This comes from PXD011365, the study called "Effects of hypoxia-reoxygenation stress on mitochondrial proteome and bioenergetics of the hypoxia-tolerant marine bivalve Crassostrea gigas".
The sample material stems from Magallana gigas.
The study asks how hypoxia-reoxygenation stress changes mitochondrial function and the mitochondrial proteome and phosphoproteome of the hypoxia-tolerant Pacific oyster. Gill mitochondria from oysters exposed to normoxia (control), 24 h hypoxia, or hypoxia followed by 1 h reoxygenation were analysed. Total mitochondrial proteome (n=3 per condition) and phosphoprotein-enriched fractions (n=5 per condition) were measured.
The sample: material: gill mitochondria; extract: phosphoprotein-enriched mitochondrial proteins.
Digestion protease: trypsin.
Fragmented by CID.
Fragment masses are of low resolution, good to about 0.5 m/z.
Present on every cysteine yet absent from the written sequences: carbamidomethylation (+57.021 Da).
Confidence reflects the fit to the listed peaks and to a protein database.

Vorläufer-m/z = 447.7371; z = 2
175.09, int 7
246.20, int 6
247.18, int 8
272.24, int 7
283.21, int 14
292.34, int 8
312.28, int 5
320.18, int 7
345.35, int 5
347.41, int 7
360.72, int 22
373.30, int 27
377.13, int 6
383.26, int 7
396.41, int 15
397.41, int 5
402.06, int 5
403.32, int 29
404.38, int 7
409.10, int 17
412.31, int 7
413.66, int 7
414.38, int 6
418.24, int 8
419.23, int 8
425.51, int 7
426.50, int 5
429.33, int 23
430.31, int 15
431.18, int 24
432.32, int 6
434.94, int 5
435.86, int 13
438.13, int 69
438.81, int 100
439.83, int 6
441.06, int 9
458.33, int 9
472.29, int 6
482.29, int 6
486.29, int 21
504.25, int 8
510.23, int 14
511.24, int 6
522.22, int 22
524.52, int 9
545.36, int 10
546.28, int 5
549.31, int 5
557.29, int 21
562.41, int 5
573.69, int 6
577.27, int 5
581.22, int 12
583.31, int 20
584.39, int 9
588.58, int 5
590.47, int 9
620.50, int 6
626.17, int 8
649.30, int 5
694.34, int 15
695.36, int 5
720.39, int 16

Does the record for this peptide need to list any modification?
None to report.

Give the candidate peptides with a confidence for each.
SSYALTPR
Posterior probability: 0.99

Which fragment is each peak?
y2 (272.24) | b3-H2O (320.18) | y6 2+ (360.72) | y3 (373.30) | b4 (409.10) | precursor-H2O 2+ (438.81) | y4 (486.29) | b5-H2O (504.25) | b5 (522.22) | y5 (557.29) | y6 or b7 (720.39)